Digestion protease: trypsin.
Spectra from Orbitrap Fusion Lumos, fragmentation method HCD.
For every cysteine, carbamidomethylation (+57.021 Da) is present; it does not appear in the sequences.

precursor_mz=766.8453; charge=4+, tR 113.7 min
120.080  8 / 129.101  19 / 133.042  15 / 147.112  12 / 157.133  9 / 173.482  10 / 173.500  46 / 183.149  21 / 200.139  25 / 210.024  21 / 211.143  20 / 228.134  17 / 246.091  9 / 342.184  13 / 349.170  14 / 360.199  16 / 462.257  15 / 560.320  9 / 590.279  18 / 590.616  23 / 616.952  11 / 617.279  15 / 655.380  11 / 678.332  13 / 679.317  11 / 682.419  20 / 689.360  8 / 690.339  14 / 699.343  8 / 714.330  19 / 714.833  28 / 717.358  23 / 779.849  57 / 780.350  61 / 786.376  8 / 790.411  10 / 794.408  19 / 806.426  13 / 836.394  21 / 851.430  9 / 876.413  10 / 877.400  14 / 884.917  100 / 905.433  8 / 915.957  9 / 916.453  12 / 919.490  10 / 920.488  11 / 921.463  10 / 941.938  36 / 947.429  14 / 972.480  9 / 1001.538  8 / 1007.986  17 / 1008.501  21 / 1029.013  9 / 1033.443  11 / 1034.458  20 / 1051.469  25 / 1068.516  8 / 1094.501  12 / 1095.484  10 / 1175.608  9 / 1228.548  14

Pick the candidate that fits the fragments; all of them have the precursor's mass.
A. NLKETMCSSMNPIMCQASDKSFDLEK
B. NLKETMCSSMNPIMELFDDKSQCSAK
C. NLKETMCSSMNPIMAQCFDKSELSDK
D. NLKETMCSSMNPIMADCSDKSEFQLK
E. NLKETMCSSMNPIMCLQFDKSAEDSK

Result: C, NLKETMCSSMNPIMAQCFDKSELSDK. The counts of b and y ions that match are 13 for A, 12 for B, 19 for C, 12 for D and 13 for E.

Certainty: 99%
Peaks accounted for: 884.917 is y15++ | 780.350 is y13++ M+1 | 779.849 is y13++ | 941.938 is y16++ | 714.833 is y12++ M+1 | 1051.469 is b9 | 200.139 is a2 | 590.616 is y15+++ M+1 | 717.358 is b6 | 183.149 is internal PI-CO | 836.394 is y14++ | 211.143 is internal PI | 129.101 is y1-H2O | 714.330 is y12++ | 590.279 is y15+++ | 228.134 is b2 | 133.042 is imm(C(cam)) | 462.257 is y4 | 877.400 is b7 | 349.170 is y3 | 1228.548 is y10 | 342.184 is internal PIM | 806.426 is y7 | 678.332 is y6 | 147.112 is y1 | 1094.501 is y19++ | 1033.443 is b9-H2O | 876.413 is y15-NH3++ | 921.463 is y8 | 246.091 is internal MN | 1068.516 is y9 | 120.080 is imm(F) | 699.343 is b6-H2O